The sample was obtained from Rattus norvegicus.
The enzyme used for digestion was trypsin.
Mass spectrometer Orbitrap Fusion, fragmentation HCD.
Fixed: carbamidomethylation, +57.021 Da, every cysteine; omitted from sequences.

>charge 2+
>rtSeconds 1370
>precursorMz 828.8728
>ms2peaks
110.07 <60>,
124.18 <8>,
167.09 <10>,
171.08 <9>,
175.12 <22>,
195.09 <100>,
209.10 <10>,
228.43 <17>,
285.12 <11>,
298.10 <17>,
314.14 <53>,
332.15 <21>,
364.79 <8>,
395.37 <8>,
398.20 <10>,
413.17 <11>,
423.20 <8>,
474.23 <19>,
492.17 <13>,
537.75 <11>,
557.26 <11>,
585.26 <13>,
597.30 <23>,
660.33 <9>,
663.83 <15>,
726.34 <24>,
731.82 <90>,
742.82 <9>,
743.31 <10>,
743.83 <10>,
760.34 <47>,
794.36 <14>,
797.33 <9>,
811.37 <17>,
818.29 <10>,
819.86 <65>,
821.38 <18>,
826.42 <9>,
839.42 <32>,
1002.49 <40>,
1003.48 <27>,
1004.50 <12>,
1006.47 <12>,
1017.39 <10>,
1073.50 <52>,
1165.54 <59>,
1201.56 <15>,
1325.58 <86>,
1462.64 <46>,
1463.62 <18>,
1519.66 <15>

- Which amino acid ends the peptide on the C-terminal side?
  R, arginine.

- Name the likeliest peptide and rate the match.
  1) HGHCYYIESSFTR, probability 0.90

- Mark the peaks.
  110.07 Imm-H; 167.09 a2; 175.12 y1; 195.09 b2; 298.10 int HC; 314.14 b3-H2O; 332.15 b3; 492.17 b4; 597.30 y5; 726.34 y6; 731.82 y11 2+; 760.34 y12 2+; 819.86 parent-H2O 2+; 839.42 y7; 1002.49 y8; 1165.54 y9; 1325.58 y10; 1462.64 y11; 1519.66 y12